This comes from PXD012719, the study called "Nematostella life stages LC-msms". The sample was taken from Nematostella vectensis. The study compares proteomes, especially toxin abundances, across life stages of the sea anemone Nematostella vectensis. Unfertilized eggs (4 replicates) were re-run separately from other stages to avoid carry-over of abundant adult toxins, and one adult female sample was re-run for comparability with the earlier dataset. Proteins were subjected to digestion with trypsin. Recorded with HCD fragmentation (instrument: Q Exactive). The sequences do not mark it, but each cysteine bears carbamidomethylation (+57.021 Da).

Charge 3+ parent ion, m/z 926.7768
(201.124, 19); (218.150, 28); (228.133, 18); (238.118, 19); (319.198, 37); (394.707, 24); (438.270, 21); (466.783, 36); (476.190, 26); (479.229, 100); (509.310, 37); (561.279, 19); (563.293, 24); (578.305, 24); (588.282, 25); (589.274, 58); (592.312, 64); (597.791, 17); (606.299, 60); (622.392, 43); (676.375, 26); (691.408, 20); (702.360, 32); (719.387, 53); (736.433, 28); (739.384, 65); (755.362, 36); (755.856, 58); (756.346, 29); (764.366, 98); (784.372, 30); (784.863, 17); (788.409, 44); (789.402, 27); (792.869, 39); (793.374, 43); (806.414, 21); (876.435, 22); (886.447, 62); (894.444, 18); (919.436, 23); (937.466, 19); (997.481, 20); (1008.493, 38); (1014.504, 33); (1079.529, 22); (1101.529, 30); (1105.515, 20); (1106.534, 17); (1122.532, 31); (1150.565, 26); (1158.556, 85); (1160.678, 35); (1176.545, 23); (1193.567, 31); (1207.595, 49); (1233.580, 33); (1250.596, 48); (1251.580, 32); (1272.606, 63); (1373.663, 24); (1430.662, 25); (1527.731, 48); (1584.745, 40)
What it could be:
1. HTGPGILS[Formyl]M[Oxidation]ANAGPGTNGSQFFLCTAK, probability 85%
Calculated mass: 2777.2901 Da | Matched intensity: 57% | Bond coverage: 17 of 26 | Protein: Peptidyl-prolyl cis-trans isomerase (NEMVEDRAFT_v1g237586, A7SXN2) | Position in protein: 91-117 | Residues the ladder does not order: H1-P4, G5-I6, S8-A12, A26-K27
Annotated peaks: 479.229 (y4), 764.366 (y14^2), 1158.556 (y10), 739.384 (y6), 592.312 (y5), 1272.606 (y11), 886.447 (y7), 589.274 (b12-17^2), 755.856 (y14-17^2), 1527.731 (y14), 793.374 (y15^2 iso1), 1584.745 (y15), 792.869 (y15^2), 319.198 (y3), 755.362 (y14-18^2), 1014.504 (y8), 1233.580 (b13-18), 1251.580 (b13), 1193.567 (y23^2), 1101.529 (y9), 784.372 (y15-17^2), 218.150 (y2), 676.375 (b7), 1430.662 (y13), 563.293 (b6), 1373.663 (y12), 1176.545 (b12-18), 997.481 (y8-17), 1105.515 (b11-18), 201.124 (y2-17), 597.791 (b12^2)